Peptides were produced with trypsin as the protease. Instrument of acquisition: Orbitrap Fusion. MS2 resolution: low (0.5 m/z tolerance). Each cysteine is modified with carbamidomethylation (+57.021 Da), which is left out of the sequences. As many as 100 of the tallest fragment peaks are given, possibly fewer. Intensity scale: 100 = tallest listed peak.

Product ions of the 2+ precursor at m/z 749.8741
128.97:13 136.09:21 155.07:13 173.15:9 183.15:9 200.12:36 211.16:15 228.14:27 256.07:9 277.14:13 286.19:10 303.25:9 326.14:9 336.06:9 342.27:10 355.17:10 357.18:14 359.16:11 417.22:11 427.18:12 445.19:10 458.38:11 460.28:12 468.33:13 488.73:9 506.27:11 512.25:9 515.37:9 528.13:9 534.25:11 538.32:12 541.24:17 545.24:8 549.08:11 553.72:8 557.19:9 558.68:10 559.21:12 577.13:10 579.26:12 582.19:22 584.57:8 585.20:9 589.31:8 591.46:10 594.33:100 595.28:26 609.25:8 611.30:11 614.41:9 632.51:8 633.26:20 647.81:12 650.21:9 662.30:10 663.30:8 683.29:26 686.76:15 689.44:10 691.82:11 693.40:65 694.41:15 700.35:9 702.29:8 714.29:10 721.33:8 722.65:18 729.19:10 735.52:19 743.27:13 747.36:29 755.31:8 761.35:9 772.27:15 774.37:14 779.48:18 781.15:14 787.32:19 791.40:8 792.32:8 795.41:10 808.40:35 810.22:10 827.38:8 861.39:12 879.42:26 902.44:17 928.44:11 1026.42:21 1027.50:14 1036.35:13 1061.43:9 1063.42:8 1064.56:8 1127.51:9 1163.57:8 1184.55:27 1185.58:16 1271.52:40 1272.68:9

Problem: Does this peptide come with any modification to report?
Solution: Negative.

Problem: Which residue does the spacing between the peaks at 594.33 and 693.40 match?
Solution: Gap: 99.07 | Match: valine (V) | Residue mass: 99.07

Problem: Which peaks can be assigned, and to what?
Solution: [(200.12, "a2"), (211.16, "b2-NH3"), (228.14, "b2"), (303.25, "y2"), (355.17, "b4-NH3"), (445.19, "a5"), (594.33, "y5"), (595.28, "y5 isotope"), (693.40, "y6"), (694.41, "y6 isotope"), (791.40, "y7-NH3"), (808.40, "y7"), (861.39, "y8-H2O"), (879.42, "y8"), (1026.42, "y9"), (1027.50, "y9 isotope"), (1127.51, "y10"), (1184.55, "y11"), (1185.58, "y11 isotope"), (1271.52, "y12"), (1272.68, "y12 isotope")]

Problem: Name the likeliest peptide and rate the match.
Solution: NLSGTFADVPGHQR [99%]

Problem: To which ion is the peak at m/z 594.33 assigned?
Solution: The m/z 594.33 peak is y5, meaning the last 5 residues (PGHQR), charge 1+.

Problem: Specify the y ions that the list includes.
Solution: y2, y5, y6, y7, y8, y9, y10, y11 and y12.

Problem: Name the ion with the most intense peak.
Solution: That peak, m/z 594.33, is y5: the last 5 residues (PGHQR), charge 1+.